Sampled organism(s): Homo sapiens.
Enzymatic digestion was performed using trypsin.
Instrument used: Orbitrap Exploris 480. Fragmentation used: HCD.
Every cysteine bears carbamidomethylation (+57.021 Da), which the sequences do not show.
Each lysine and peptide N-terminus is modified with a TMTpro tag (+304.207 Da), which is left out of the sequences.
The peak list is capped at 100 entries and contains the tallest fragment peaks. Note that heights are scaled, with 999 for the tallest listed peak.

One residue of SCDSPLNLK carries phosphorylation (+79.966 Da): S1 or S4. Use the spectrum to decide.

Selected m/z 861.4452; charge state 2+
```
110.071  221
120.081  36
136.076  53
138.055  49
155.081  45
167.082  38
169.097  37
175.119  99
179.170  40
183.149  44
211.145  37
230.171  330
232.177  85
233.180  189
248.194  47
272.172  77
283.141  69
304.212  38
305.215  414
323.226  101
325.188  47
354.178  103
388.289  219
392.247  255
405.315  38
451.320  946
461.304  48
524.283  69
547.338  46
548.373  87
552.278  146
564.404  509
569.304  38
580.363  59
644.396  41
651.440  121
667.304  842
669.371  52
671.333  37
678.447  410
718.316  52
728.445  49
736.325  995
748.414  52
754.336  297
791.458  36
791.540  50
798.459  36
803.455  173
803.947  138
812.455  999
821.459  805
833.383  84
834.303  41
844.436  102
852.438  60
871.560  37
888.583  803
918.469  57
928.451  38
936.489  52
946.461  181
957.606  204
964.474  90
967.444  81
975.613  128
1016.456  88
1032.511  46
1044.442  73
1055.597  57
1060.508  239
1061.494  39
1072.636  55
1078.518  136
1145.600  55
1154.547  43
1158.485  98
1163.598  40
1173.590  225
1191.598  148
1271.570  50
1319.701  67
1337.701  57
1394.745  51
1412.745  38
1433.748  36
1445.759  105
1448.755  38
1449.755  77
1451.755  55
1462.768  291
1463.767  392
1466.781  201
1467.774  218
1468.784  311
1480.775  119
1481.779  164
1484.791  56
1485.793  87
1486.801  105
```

The modification is located at S4, i.e. SCDS(ph)PLNLK. Compatible with b1+ at 392.247, b2+ at 552.278 and b3+ at 667.304: S4. Not compatible: S1.

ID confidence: 0.99
Explained peaks:
451.320 y1+
564.404 y2+
678.447 y3+
888.583 y5+
392.247 b1+
552.278 b2+
667.304 b3+
834.303 b4+
1044.442 b6+
1158.485 b7+
1271.570 b8+
871.560 y5-NH3+
957.606 y6-H3PO4+
1072.636 y7-H3PO4+
736.325 b4-H3PO4+
833.383 b5-H3PO4+
946.461 b6-H3PO4+
1060.508 b7-H3PO4+
1173.590 b8-H3PO4+
524.283 a2+
812.455 prec-H3PO4++
852.438 prec-H2O++
183.149 internal PL-CO
211.145 internal PL
325.188 internal PLN
305.215 whole tag